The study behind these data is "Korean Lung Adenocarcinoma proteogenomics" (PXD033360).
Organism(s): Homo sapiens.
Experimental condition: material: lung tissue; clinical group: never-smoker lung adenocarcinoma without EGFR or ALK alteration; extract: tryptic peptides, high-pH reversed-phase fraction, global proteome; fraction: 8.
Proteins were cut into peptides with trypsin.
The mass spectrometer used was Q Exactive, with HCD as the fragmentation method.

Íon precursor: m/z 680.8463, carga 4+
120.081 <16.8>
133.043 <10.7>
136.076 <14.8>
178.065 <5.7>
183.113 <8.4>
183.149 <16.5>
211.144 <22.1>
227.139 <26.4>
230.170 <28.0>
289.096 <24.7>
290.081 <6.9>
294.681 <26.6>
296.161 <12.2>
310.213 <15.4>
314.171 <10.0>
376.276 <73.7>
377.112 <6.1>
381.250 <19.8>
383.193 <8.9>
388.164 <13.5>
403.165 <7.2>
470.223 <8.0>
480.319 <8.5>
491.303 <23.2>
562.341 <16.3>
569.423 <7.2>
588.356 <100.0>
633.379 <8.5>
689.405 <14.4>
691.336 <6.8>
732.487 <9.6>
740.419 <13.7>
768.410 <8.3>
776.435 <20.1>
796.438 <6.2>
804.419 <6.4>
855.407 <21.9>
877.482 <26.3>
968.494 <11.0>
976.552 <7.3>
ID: (ac)-AISSSSC(cam)ELPLVAVC(cam)QVTSTPDK(tmt) (high, 90%)
Modified residues: acetylation on the N-terminus, carbamidomethylation on C7, carbamidomethylation on C15 and a TMT 6/10/11-plex tag on K23 | Formula: C112[13C]4H195N28[15N]O41S2 | Organism: Homo sapiens | Neutral mass: 2719.356 Da
Peaks accounted for: 376.276 y1 | 491.303 y2 | 588.356 y3 | 294.681 y3++ | 689.405 y4 | 776.435 y5 | 877.482 y6 | 976.552 y7 | 227.139 b2 | 314.171 b3 | 296.161 b3-H2O | 383.193 b4-H2O | 470.223 b5-H2O | 183.149 int LP-CO | 211.144 int LP | 289.096 int C(cam)Q | 290.081 int C(cam)E | 310.213 int PLV | 377.112 int SC(cam)E | 381.250 int PLVA | 388.164 int VC(cam)Q | 403.165 int C(cam)EL | 480.319 int PLVAV | 133.043 imm C(cam) | 230.170 cleaved tag